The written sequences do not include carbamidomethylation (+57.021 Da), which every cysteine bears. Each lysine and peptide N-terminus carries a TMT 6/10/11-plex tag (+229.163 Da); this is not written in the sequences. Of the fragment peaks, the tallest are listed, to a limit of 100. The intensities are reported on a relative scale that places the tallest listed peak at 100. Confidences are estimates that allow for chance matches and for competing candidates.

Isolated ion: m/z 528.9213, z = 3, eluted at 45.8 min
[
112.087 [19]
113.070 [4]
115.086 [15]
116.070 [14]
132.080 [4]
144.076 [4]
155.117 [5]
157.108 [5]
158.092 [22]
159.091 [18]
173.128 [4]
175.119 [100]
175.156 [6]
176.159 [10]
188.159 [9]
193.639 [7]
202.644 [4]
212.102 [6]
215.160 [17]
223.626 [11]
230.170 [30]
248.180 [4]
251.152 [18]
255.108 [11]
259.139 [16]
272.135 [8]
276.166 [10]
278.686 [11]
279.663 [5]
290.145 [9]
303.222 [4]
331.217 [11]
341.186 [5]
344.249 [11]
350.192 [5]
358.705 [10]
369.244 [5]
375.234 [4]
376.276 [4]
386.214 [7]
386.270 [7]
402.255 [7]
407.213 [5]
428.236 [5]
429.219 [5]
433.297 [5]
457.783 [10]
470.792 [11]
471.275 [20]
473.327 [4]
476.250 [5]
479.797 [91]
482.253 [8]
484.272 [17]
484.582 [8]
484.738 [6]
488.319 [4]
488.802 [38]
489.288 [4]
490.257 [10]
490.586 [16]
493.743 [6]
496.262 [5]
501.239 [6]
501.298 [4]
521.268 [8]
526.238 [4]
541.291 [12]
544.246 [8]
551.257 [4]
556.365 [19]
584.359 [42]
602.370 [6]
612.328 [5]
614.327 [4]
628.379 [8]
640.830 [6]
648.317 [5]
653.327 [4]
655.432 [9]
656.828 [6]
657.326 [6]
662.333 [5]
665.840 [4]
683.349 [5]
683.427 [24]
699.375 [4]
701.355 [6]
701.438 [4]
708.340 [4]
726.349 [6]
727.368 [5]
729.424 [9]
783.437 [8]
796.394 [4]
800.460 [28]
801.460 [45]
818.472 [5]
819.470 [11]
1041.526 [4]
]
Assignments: y1 +R = 175.119; y2 +D = 290.145; y3++ +R = 223.626; b1 +R = 386.270; b1++ = 193.639; b2 +D = 501.298; b2++ = 251.152; b3++ +G = 279.663; y1-H2O = 157.108; y1-NH3 = 158.092; y2-H2O = 272.135; y3-H2O = 428.236; y3-NH3 = 429.219; y4-NH3 = 544.246; y5-NH3 = 657.326; y8-H3PO4++ = 493.743; y9-H3PO4++ = 551.257; b2-NH3 = 484.272; b3-NH3 = 541.291; b4-NH3 = 727.368; b5-H3PO4++ = 407.213; b7-H3PO4 = 1041.526; b7-H3PO4++ = 521.268; b9-H3PO4++ = 656.828; precursor-H3PO4+++ = 496.262; imm. R-NH3 = 112.087; imm. W = 159.091; whole tag = 230.170
Putative peptide: RDGWS[Phospho]LDRDR - near certain
Modifications: phosphorylation on S5
Elemental formula: C60[13C]4H103N21[15N]O23P
Monoisotopic mass: 1583.7409 Da
Precursor error: +0.8 ppm
Cleavages seen: 6 of 9
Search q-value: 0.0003
From protein: RNA-binding protein 15 (RBM15, Q96T37)
Residues: 618-627
Protein's organism: Homo sapiens
Measured neutral mass: 1583.742 Da

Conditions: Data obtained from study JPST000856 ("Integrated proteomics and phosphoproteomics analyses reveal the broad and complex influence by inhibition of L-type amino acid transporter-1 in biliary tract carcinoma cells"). Taxonomy: Homo sapiens. Experimental condition: strain: KKU-100; material: biliary tract cancer cells; extract: IMAC phosphopeptide enrichment. Protease used: trypsin. MS instrument: Q Exactive.